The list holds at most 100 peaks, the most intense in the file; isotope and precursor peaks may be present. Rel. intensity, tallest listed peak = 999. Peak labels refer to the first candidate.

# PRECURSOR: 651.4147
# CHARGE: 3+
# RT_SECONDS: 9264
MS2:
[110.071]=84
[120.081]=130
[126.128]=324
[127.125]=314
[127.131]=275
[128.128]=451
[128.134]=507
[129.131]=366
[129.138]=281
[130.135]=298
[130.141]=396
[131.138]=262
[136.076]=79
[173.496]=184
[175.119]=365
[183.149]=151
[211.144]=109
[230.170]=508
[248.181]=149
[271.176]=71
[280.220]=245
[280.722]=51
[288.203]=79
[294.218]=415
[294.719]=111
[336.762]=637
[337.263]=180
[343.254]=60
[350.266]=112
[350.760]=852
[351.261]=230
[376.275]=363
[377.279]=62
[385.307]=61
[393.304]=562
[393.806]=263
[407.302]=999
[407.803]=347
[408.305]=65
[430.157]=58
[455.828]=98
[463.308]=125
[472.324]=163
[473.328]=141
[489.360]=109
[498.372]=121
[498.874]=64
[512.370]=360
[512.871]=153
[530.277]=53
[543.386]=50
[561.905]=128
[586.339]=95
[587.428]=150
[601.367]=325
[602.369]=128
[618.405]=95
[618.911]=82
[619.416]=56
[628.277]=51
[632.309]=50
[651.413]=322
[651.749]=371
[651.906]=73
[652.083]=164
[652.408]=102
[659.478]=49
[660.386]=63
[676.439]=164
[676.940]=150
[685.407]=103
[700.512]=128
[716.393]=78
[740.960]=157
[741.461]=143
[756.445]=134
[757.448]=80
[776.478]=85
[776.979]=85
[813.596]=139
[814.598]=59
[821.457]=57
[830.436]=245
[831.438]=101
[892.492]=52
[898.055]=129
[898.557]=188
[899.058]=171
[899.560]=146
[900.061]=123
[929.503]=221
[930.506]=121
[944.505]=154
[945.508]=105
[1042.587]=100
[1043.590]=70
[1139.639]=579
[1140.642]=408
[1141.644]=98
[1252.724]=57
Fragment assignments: 175.119 -> y1, 288.203 -> y2, 472.324 -> y4, 601.367 -> y5, 716.393 -> y6, 830.436 -> y7, 929.503 -> y8, 1042.587 -> y9, 1139.639 -> y10, 1252.724 -> y11, 587.428 -> b1, 294.218 -> b1^2, 700.512 -> b2, 350.760 -> b2^2, 813.596 -> b3, 407.302 -> b3^2, 455.828 -> b4^2, 512.370 -> b5^2, 561.905 -> b6^2, 676.439 -> b8^2, 740.960 -> b9^2, 776.478 -> b10^2, 271.176 -> y2-17, 651.413 -> precursor^3, 183.149 -> internal-LP-28, 211.144 -> internal-LP, 430.157 -> internal-NDEA, 230.170 -> cleaved tag, 126.128 -> reporter, 127.125 -> reporter, 127.131 -> reporter, 128.128 -> reporter, 128.134 -> reporter, 129.131 -> reporter, 129.138 -> reporter, 130.135 -> reporter, 130.141 -> reporter, 131.138 -> reporter, 294.719 -> b1^2+i, 351.261 -> b2^2+i, 407.803 -> b3^2+i, 408.305 -> b3^2+2i, 512.871 -> b5^2+i, 602.369 -> y5+i, 651.749 -> precursor^3+i, 652.083 -> precursor^3+2i, 676.940 -> b8^2+i, 741.461 -> b9^2+i, 776.979 -> b10^2+i, 814.598 -> b3+i, 831.438 -> y7+i, 930.506 -> y8+i, 1043.590 -> y9+i, 1140.642 -> y10+i, 1141.644 -> y10+2i
Peptide candidates:
1. [+229.1629]-K[+229.1629]LLPLVNDEALIR: almost certain, 99%
PTMs: a TMT 6/10/11-plex tag on the N-terminus and a TMT 6/10/11-plex tag on K1
Chemical formula: C84[13C]8H160N20[15N]2O23
Calculated monoisotopic mass: 1951.2236 Da
Precursor error: -0.7 ppm
Share of listed intensity explained: 69%
Cleavages seen: 12 of 12

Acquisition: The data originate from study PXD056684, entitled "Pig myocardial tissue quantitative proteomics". The sample is from Sus scrofa domesticus. Myocardial proteins were digested with trypsin on 30K filters and labelled with TMT10plex. Peptides were separated on a 50 cm C18 nano-column with a 300 min gradient and analysed on an Orbitrap Fusion by DDA with HCD fragmentation. Conditions of this sample: strain: Large White; material: myocardial tissue. Peptides were generated by digestion with trypsin. Instrument = Orbitrap Fusion; fragmentation = HCD.